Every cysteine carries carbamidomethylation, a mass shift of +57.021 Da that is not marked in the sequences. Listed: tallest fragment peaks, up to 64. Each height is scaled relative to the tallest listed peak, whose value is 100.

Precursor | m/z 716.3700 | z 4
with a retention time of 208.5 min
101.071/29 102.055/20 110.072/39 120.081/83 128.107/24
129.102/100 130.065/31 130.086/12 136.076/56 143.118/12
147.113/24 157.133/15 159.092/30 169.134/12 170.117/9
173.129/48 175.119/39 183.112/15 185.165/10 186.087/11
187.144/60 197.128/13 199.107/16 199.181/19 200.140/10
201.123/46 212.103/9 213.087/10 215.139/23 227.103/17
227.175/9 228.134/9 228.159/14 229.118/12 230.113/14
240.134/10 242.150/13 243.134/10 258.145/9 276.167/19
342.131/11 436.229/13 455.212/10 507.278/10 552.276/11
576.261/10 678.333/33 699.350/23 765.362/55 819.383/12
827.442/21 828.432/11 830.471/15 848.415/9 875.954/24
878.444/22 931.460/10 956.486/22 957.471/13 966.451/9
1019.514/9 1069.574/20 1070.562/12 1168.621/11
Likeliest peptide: VTPENAGQWKPDELQVLEKFFETR selected as M+1 [0.90]
Elemental formula: C130H197N33O40
Share of listed intensity explained: 35%
Backbone bonds with an ion: 9 of 23
Protein: Mediator of RNA polymerase II transcription subunit 14 (MED14, O60244)
Location: 1265-1288
Measured neutral mass: 2861.451 Da (M+1 peak)
Residues whose order the peaks leave open: V1-T2, P3-K10, P11-V16, F21-E22
Annotated peaks: 175.119 y1, 276.167 y2, 552.276 y4, 699.350 y5, 827.442 y6, 956.486 y7, 1069.574 y8, 875.954 y14 2+, 201.123 b2, 183.112 b2-H2O, 173.129 a2, 342.131 PDE internal, 455.212 PDEL internal, 101.071 imm. Q, 102.055 imm. E, 120.081 imm. F, 159.092 imm. W

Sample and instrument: The sample is from Homo sapiens. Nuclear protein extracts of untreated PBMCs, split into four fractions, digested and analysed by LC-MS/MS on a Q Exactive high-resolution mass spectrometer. The sample: material: peripheral blood mononuclear cells; treatment: untreated control; extract: nuclear proteins; method: Q Exactive LC-MS/MS. enzyme=trypsin. Fragmentation was carried out by HCD.